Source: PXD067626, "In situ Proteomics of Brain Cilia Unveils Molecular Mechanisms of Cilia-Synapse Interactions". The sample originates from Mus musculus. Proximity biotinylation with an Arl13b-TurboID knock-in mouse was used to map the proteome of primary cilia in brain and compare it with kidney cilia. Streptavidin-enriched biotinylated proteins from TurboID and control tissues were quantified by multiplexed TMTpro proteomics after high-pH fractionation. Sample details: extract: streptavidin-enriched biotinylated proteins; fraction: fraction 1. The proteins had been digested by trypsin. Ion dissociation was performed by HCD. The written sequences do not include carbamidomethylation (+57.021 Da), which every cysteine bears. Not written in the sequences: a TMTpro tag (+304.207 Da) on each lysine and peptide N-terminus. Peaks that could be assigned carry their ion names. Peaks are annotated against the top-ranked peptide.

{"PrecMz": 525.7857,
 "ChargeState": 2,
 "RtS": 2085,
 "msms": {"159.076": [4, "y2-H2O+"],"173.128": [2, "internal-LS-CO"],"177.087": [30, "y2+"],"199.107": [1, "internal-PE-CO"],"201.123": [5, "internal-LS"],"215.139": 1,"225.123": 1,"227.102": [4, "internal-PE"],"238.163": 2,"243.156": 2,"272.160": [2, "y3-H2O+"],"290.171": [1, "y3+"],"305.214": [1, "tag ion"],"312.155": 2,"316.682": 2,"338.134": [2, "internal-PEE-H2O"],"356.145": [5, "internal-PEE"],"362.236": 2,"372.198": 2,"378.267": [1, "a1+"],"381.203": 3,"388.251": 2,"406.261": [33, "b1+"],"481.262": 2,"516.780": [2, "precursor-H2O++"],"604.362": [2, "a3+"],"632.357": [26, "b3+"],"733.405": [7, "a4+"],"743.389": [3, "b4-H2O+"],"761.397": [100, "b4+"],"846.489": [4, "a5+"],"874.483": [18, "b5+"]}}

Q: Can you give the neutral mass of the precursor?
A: Result 1049.557 Da; calc: (m/z − 1.00728) × 2.

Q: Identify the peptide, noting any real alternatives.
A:
  TPEELSA	95%

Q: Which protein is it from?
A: Annexin A5 (Anxa5, P48036), residues 116 to 122.

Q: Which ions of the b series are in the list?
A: b1, b3, b4 and b5.